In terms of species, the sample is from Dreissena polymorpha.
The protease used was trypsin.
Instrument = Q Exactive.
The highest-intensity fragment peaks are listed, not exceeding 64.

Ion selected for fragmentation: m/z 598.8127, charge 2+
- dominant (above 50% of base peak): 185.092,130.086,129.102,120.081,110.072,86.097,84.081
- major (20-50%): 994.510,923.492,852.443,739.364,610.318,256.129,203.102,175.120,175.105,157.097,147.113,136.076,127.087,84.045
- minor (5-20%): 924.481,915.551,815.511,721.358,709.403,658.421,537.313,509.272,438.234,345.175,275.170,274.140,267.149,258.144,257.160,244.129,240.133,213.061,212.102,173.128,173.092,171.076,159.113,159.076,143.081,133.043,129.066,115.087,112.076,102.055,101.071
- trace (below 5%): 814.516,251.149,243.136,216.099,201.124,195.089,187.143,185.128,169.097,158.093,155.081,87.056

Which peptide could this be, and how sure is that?
TTAALETAYQK
ID confidence: confident
Lower-ranked matches: none close

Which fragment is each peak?
129.102 is y(1)-H2O, 84.081 is K-NH3 immonium, 130.086 is y(1)-NH3, 185.092 is b(2)-H2O, 86.097 is L/I immonium, 256.129 is b(3)-H2O, 175.105 is a(2), 136.076 is Y immonium, 994.510 is y(9), 739.364 is y(6), 203.102 is b(2), 852.443 is y(7), 610.318 is y(5), 84.045 is E-H2O immonium, 147.113 is y(1), 923.492 is y(8), 438.234 is y(3), 258.144 is y(2)-NH3, 102.055 is E immonium, 101.071 is Q immonium, 509.272 is y(4), 275.170 is y(2), 274.140 is b(3), 173.092 is internal TA, 115.087 is internal AA-CO, 345.175 is b(4), 244.129 is internal TAA, 143.081 is internal AA, 257.160 is y(2)-H2O, 721.358 is y(6)-H2O, 185.128 is internal AL, 243.136 is internal LE, 155.081 is internal TA-H2O